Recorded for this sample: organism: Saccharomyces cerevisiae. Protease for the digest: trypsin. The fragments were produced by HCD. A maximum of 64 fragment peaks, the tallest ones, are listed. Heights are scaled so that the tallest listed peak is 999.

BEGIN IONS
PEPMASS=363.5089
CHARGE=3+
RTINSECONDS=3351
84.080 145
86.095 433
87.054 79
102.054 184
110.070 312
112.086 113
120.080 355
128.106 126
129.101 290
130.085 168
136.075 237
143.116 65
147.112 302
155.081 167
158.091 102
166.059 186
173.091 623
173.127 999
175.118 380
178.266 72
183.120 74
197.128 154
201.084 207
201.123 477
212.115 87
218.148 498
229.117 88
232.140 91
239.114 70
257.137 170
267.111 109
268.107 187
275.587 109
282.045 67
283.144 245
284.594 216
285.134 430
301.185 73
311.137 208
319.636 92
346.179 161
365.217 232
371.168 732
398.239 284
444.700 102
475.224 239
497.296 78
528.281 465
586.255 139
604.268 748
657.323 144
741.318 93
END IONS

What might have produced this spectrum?
SLFHEEGNR (prob. 99%)

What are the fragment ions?
y1 = 175.12, y3 = 346.18, y4 = 475.22, y5 = 604.27, y6 = 741.32, y6++ = 371.17, y7++ = 444.70, b2 = 201.12, y1-NH3 = 158.09, y5-H2O = 586.26, a2 = 173.13, int(FH-CO) = 257.14, int(FH) = 285.13, immonium L/I = 86.10, immonium N = 87.05, immonium E = 102.05, immonium H = 110.07, immonium R-NH3 = 112.09, immonium F = 120.08

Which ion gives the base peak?
m/z 173.127 is assigned as a2, that is, the first 2 residues (SL), charge 1+, minus CO.

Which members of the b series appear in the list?
b2.

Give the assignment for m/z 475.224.
The peak at m/z 475.224 belongs to y4, i.e. the last 4 residues (EGNR), charge 1+.